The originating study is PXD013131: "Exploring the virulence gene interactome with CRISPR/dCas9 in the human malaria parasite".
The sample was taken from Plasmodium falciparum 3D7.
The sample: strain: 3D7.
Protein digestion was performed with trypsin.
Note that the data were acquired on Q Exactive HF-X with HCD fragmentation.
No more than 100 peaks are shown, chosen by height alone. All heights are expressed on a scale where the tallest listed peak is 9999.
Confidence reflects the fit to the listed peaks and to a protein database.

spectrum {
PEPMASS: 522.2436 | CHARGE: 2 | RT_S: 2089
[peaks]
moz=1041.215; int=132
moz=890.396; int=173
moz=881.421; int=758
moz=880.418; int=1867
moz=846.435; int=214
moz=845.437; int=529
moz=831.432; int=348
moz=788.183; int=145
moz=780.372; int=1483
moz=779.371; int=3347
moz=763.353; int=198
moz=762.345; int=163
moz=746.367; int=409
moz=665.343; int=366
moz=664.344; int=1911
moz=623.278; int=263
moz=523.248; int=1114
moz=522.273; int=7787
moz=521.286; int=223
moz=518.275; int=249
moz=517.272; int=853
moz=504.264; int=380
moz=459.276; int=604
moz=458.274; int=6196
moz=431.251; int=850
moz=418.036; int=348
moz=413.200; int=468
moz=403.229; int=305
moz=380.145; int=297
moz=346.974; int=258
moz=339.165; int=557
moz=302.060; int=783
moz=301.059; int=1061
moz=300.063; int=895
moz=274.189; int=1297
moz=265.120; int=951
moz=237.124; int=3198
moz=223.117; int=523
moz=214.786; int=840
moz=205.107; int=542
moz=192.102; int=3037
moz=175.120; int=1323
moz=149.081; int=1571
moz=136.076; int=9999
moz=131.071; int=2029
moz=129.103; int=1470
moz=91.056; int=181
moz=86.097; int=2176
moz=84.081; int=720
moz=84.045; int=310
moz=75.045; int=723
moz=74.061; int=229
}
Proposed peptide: YTDFNEVR (confidence 99%)
Chemical formula: C46H66N12O16
Calculated monoisotopic mass: 1042.4720 Da
Precursor error: +0.6 ppm
Bonds covered: 7 of 7
Protein match: Dynamin-like protein (PF3D7_1145400, Q8IHR4)
Residues: 95-102
Species: Plasmodium falciparum
Peak labels: imm Y 136.076, y6 779.371, a2 237.124, y5 664.344, y7 880.418, y6 iso1 780.372, y1 175.120, y2 274.189, b2 265.120, y4 517.272, y7 iso1 881.421, y5 iso1 665.343, imm E-H2O 84.045, y3 403.229, b3 380.145, y4 iso1 518.275, imm T 74.061, y6-NH3 762.345